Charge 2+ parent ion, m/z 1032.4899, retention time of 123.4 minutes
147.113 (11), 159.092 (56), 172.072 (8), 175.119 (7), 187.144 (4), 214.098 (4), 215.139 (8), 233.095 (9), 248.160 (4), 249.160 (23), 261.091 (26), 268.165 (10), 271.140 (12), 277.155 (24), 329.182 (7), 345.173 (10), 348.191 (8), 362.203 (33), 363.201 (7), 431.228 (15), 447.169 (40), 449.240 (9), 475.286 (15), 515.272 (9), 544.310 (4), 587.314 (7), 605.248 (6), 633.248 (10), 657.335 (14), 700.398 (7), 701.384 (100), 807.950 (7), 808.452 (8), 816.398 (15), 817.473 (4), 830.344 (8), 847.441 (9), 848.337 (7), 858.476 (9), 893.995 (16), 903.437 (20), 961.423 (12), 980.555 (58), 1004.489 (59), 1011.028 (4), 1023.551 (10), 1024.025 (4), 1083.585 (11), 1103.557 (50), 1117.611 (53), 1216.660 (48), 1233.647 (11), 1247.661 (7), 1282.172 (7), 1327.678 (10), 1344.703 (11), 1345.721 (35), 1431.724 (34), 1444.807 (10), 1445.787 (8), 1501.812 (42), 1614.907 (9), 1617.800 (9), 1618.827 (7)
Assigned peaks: 147.11 is y1 +K | 248.16 is y2 +T | 362.20 is y3 +N | 475.29 is y4 +I | 701.38 is y6 +PE | 903.44 is y8 +SD | 1004.49 is y9 +T | 1103.56 is y10 +V | 1344.70 is y12 +QL | 1431.72 is y13 +S | 1617.80 is y14 +W | 261.09 is b2 +ME | 447.17 is b3 +W | 633.25 is b4 +W | 848.34 is b6 +SQ | 961.42 is b7 +L | 345.17 is y3-NH3 | 1327.68 is y12-NH3 | 233.10 is a2 | 329.18 is int(SQL) | 159.09 is immonium W
Best hit: MEWWSQLVTSDPEINTK (0.99)
Molecular formula: C92H138N22O30S | Share of listed intensity explained: 48% | Bonds covered: 13 of 16 | Taxon: Nematostella vectensis

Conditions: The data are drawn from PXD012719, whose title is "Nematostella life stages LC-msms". Organism: Nematostella vectensis. Proteolysis was carried out with trypsin. Precursors were fragmented using HCD; instrument: Q Exactive.